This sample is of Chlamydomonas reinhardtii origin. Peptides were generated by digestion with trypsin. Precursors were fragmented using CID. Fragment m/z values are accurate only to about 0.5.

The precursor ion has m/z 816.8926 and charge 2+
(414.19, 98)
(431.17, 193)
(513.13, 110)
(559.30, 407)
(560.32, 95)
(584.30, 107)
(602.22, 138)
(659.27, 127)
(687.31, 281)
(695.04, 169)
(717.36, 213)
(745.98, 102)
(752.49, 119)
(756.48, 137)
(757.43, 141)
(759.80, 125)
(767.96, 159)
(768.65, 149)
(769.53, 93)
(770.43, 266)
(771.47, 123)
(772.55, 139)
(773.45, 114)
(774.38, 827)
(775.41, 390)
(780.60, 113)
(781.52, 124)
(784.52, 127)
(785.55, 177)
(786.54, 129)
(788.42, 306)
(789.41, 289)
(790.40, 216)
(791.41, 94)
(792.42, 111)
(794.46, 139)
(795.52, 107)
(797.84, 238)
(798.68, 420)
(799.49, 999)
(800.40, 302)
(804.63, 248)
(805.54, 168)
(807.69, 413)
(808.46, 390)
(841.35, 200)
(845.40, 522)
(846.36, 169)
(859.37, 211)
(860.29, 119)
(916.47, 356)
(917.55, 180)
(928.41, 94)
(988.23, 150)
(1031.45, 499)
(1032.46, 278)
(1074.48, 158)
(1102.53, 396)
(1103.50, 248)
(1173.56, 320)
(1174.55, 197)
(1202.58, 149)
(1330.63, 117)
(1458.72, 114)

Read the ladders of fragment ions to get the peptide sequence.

Precursor at m/z 816.8926 and 2+, hence neutral mass 1631.771 Da.

From a start of water plus a proton (19.018), the y ions read from the C-terminal end:
y(n) 431.17: +412.15 = a stretch that the mass alone does not identify
y(n) 559.30: +128.13 = K/Q
y(n) 687.31: +128.01 = K/Q
y(n) 774.38: +87.07 = S
y(n) 845.40: +71.02 = A
y(n) 916.47: +71.07 = A
y(n) 1031.45: +114.98 = D
y(n) 1102.53: +71.08 = A
y(n) 1173.56: +71.03 = A
Gap from the last y ion to MH+: 459.22 = a stretch that the mass alone does not identify

b ladder from the N-terminus, baseline proton = 1.007:
b(n) 602.22: +601.21 = a stretch that the mass alone does not identify
b(n) 717.36: +115.14 = D
b(n) 788.42: +71.06 = A
b(n) 859.37: +70.95 = A
b(n) 1074.48: +215.11 = a gap (could be K/Q + S, or N + T, in either order)
b(n) 1202.58: +128.10 = K/Q
b(n) 1330.63: +128.05 = K/Q
b(n) 1458.72: +128.09 = K/Q
Between the last b ion and the whole peptide (MH+ - H2O): 156.05 = R

Putting the steps together: [gap 459.22]AADAAS(K/Q)(K/Q)(K/Q)(K/Q)R. This is not a full sequence.

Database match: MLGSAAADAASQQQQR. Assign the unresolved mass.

Gap 459.22 -> MLGSA (459.215)
Peptide mass: 1631.769 Da (calculated).

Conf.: firm, 99%
Explained peaks: y3-NH3 414.19 | y3 431.17 | y4 559.30 | y4 M+1 560.32 | b7-H2O 584.30 | b7 602.22 | y5 687.31 | y14++ 695.04 | b8 717.36 | b9-H2O 770.43 | b9-H2O M+1 771.47 | y6 774.38 | y6 M+1 775.41 | b9 788.42 | p-H2O++ 807.69 | b10-H2O 841.35 | y7 845.40 | y7 M+1 846.36 | b10 859.37 | b10 M+1 860.29 | y8 916.47 | y8 M+1 917.55 | b11-H2O 928.41 | y9 1031.45 | y9 M+1 1032.46 | b12 1074.48 | y10 1102.53 | y10 M+1 1103.50 | y11 1173.56 | y11 M+1 1174.55 | b13 1202.58 | b14 1330.63 | b15 1458.72